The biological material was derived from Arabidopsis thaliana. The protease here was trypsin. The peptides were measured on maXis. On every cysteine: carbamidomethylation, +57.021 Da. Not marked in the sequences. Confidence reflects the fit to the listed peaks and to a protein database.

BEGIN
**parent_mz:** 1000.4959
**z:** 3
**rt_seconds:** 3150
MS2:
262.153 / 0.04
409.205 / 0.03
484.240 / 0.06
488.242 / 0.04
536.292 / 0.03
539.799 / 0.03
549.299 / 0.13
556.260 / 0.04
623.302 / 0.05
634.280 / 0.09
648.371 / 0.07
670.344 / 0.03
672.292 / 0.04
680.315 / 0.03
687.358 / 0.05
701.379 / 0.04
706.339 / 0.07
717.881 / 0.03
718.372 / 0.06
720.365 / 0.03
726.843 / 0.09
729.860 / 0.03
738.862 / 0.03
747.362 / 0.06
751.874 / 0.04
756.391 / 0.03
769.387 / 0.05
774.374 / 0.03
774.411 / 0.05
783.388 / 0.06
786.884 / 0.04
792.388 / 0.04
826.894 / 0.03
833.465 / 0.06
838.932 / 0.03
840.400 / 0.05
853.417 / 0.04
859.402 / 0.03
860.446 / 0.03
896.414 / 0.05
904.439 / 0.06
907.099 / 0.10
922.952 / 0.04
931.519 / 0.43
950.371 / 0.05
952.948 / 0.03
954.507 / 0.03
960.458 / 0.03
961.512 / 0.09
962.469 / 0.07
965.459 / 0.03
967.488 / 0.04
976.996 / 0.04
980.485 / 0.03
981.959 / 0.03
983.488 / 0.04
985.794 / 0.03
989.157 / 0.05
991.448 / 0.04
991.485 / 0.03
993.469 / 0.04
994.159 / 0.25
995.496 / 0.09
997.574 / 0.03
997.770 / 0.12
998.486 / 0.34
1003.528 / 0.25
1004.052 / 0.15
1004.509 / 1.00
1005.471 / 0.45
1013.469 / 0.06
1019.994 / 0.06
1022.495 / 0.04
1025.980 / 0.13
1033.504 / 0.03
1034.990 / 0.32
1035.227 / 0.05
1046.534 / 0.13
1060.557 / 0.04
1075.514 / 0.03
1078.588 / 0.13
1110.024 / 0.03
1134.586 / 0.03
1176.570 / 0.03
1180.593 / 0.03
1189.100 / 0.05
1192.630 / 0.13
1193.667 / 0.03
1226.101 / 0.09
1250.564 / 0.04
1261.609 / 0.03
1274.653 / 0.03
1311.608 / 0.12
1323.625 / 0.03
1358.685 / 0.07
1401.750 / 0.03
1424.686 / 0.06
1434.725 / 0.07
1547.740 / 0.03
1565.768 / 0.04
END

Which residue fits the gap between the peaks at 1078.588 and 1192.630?
Observed difference: 114.042. Matching residue: asparagine (N). Residue mass: 114.043.

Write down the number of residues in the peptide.
The peptide has 27 residues.

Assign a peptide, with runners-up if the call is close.
- IVHASDPLQSM(+15.99)QEINQNFPSVVSSLSR (confidence 90%)

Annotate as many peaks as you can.
262.153 y2, 539.799 y10++, 549.299 y5, 648.371 y6, 717.881 y13++, 720.365 b7, 726.843 b13++, 774.374 b14-H2O++, 774.411 y14++, 783.388 b14++, 833.465 b8, 838.932 y15++, 840.400 b15++, 904.439 b16++, 931.519 y9, 952.948 b17-NH3++, 961.512 b9, 967.488 y17-H2O++, 1019.994 y18++, 1025.980 b18-H2O++, 1034.990 b18++, 1075.514 y19-NH3++, 1078.588 y10, 1176.570 b21++, 1180.593 y21-NH3++, 1189.100 y21++, 1192.630 y11, 1226.101 b22++, 1323.625 b12, 1434.725 y13, 1547.740 b14-H2O, 1565.768 b14

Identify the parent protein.
UDP-glucose:glycoprotein glucosyltransferase (UGGT, Q0WL80), residues 343 to 369 (shared; other genes: 5).

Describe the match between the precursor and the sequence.
Calc. m/z 1000.5012, error -5.3 ppm.